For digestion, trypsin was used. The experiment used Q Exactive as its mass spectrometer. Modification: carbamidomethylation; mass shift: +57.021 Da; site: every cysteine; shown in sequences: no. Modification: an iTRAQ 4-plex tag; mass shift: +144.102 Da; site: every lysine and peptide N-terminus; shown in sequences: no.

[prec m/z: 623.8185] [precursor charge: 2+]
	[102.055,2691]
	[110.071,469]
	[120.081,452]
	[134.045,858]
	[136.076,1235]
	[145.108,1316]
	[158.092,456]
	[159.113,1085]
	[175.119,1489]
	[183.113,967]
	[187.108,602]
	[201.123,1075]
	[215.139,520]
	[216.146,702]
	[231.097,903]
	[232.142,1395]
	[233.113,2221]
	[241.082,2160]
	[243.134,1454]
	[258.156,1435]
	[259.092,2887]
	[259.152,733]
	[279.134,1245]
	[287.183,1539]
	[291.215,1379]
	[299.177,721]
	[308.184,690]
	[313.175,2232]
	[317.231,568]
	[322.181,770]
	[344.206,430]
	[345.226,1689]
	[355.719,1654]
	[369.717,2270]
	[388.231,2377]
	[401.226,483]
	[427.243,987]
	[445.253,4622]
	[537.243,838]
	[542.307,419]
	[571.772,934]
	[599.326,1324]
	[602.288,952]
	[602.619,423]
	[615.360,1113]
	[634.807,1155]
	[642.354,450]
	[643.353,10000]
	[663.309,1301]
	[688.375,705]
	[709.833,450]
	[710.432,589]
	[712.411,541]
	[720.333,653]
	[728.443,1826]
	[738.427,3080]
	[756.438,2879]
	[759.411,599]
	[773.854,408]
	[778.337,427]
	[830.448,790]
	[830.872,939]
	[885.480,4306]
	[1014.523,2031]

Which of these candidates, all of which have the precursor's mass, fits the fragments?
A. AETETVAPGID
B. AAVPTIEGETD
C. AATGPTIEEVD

Select C (AATGPTIEEVD). How many b and y ions match? 2 for A, 3 for B and 11 for C.

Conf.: 0.99
Fragment matches: 643.35 (b6) | 445.25 (b4) | 885.48 (b8) | 738.43 (b7-H2O) | 259.09 (int EE) | 756.44 (b7) | 102.06 (imm(E)) | 388.23 (b3) | 233.11 (y2) | 241.08 (int EE-H2O) | 1014.52 (b9) | 728.44 (a7) | 287.18 (b2) | 243.13 (int IE) | 145.11 (cleaved tag) | 615.36 (a6) | 427.24 (b4-H2O) | 231.10 (int EE-CO) | 134.05 (y1) | 216.15 (b1) | 215.14 (int TI) | 542.31 (b5)